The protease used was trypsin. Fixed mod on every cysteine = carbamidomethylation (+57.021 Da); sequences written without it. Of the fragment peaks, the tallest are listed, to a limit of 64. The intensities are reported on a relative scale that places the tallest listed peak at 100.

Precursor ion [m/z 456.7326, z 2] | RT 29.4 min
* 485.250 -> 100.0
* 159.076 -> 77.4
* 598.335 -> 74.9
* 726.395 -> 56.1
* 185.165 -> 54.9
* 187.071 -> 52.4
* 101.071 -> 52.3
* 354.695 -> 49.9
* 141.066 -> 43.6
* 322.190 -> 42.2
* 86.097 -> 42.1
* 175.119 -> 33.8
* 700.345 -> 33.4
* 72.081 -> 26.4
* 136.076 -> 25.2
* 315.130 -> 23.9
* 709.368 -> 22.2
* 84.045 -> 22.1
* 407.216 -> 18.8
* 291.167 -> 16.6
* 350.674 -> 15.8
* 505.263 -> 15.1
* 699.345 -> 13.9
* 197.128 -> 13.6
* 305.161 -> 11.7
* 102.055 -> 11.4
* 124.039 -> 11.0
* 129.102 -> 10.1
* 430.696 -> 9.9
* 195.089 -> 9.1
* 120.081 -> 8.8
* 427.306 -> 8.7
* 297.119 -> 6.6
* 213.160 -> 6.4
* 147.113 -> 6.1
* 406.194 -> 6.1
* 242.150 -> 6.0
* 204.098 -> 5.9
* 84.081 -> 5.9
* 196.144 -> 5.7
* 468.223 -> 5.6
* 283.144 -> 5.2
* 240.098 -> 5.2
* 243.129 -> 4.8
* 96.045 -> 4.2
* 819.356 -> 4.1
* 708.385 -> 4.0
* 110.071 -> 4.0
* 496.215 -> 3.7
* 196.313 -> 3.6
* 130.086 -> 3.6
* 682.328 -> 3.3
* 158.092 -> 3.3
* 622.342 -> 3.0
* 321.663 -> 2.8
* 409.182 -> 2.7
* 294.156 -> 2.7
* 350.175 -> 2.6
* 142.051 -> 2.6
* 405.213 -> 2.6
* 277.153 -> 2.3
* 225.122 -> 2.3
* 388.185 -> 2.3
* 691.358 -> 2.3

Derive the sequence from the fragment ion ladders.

Precursor m/z 456.7326, charge 2+, neutral mass 911.451 Da.

Reading from the C-terminal end, the y series starts at water plus a proton (19.018):
y1 175.119: +156.101 = R
y2 322.190: +147.071 = F
y3 485.250: +163.060 = Y
y4 598.335: +113.085 = L/I
y5 726.395: +128.060 = Q
The gap from the last y ion to the whole peptide (MH+) is 186.06, which corresponds to possibly W, or A + D, or E + G

The b ions, taken from the N-terminus, build up from a proton (1.007):
b? 187.071: +186.064 = possibly W, or A + D, or E + G
b? 315.130: +128.059 = Q

Sequence with mass gaps: [gap 186.064]QLYFR. Mass does not tell L from I, so L stands for either.

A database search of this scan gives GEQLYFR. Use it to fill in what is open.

The gap of 186.064 is GE, calculated 186.064.
The peptide's calculated mass is 911.450 Da.

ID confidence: 99%
Annotated peaks:
175.119: y1
322.190: y2
485.250: y3
598.335: y4
726.395: y5
187.071: b2
315.130: b3
158.092: y1-17
305.161: y2-17
468.223: y3-17
709.368: y5-17
297.119: b3-18
159.076: a2
242.150: int. QL
277.153: int. LY
405.213: int. QLY
84.045: Imm-E-18
86.097: Imm-L/I
101.071: Imm-Q
102.055: Imm-E
120.081: Imm-F
136.076: Imm-Y